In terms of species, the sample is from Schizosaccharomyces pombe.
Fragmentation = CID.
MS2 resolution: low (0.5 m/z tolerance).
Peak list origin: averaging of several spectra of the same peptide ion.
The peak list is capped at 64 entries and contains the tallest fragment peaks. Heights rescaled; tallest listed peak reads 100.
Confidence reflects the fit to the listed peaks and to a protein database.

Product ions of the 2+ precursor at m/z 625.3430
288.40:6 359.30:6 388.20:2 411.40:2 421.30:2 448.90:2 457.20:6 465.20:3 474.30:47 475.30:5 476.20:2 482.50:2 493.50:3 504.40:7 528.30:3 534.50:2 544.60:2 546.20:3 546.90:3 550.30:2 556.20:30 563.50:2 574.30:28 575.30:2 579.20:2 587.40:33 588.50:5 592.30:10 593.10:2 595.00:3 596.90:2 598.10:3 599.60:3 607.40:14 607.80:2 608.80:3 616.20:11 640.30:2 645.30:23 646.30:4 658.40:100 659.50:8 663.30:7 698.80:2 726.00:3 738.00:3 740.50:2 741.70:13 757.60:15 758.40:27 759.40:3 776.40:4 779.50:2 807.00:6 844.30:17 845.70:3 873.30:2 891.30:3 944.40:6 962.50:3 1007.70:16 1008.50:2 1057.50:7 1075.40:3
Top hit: EIYSVAIDALR
P(correct): 0.99
Alternatives: -
PTMs: none; Molecular formula: C56H92N14O18; Calculated monoisotopic mass: 1248.6714 Da; Matched intensity: 74%; Protein: SAGA complex/NuA4 acetyltransferase complex subunit Tra1 (tra1, Q9HFE8); Residues: 1377-1387; Order not shown by the fragments: E1-I2, L10-R11
Labelled peaks: 658.40 is y6, 474.30 is y4, 587.40 is y5, 574.30 is b5-H2O, 758.40 is b7-H2O, 645.30 is b6-H2O, 844.30 is y8, 1007.70 is y9, 757.60 is y7, 616.20 is parent-H2O++, 592.30 is b5, 659.50 is y6 isotope, 504.40 is y9++, 1057.50 is b10-H2O, 663.30 is b6, 359.30 is y3, 944.40 is b9-H2O, 288.40 is y2, 457.20 is y4-NH3, 588.50 is y5 isotope, 646.30 is b6-H2O isotope, 776.40 is b7, 759.40 is b7-H2O isotope, 962.50 is b9, 465.20 is a4, 740.50 is y7-NH3, 575.30 is b5-H2O isotope